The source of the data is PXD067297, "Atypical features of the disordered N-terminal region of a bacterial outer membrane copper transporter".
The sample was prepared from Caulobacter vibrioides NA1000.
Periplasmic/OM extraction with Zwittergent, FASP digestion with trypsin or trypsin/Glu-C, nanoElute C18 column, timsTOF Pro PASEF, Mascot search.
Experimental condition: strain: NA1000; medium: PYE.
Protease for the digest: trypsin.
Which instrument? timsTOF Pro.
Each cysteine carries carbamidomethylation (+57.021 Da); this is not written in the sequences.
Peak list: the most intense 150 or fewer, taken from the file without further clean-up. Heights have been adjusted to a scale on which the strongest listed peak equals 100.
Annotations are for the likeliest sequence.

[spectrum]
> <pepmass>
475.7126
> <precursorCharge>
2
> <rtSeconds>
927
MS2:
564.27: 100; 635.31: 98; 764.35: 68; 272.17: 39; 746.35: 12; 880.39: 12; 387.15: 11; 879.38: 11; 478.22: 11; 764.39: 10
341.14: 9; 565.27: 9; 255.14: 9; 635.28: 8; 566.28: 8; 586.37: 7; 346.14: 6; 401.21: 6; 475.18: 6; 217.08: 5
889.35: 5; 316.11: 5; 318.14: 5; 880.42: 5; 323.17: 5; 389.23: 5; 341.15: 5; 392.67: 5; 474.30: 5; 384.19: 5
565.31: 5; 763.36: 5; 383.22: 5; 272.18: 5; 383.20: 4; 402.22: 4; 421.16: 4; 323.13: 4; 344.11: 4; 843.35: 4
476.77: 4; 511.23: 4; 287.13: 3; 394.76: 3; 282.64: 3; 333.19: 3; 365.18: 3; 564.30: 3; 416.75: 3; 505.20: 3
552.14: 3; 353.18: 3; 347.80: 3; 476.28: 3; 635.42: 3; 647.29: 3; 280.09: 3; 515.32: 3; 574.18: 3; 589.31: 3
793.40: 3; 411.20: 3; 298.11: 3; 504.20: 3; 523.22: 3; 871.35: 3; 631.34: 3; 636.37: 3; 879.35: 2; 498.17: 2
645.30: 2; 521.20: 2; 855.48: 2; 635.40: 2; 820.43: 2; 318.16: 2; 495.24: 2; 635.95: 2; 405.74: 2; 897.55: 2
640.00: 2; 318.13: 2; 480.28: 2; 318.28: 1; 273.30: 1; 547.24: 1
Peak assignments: y2 +PR at 272.17; y3 +E at 401.21; y4 +Y at 564.27; y4(2+) at 282.64; y5 +A at 635.31; y5(2+) at 318.16; y6 +Q[+0.9840] at 764.35; y7 +D at 879.38; b3 +ADQ[+0.9840] at 316.11; b4 +A at 387.15; y2-NH3 at 255.14; y3-H2O at 383.20; y3-NH3 at 384.19; y4-NH3 at 547.24; y6-H2O at 746.35; y4 13C at 565.27
Match: ADQ[+0.9840]AYEPR (99%)
Molecular formula: C40H59N11O16 | Calculated mass: 949.4141 Da | Bonds covered: 6 of 7 | Source protein: Large ribosomal subunit protein uL5 (rplE, B8H4E6) | Taxon: Caulobacter vibrioides | Stretches of unproven order: P7-R8